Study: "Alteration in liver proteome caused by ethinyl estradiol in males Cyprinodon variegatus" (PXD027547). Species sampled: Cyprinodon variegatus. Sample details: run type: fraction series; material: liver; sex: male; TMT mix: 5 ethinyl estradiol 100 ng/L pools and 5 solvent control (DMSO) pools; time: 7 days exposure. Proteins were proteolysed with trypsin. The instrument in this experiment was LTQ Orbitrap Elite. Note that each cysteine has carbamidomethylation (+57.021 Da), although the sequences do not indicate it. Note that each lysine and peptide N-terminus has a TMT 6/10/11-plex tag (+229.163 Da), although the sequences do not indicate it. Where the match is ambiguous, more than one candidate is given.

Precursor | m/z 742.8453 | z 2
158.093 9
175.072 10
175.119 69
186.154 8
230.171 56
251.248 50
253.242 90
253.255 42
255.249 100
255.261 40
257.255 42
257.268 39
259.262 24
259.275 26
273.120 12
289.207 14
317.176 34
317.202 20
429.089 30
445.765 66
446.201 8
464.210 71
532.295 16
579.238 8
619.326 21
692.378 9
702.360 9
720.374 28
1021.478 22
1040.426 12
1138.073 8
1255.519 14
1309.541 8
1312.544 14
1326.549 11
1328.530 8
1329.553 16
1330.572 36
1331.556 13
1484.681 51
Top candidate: SQSSTWDSSDR (0.99)
PTMs: only the fixed ones | Calculated mass: 1483.6742 Da | Explained intensity: 37% | Bonds covered: 8 of 10 | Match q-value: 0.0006 | From protein: EMAP like 4 (A0A3Q2CQF3) | Species: Cyprinodon variegatus | Order not fixed by the main ion series: S8-D10
Peak labels: 158.093: y1-NH3, 175.119: y1, 230.171: whole tag, 273.120: y2-NH3, 289.207: a1, 317.202: b1, 446.201: y4-H2O, 464.210: y4, 532.295: b3, 579.238: y5, 619.326: b4, 692.378: a5, 702.360: b5-H2O, 720.374: b5, 1021.478: b7, 1040.426: y9, 1484.681: precursor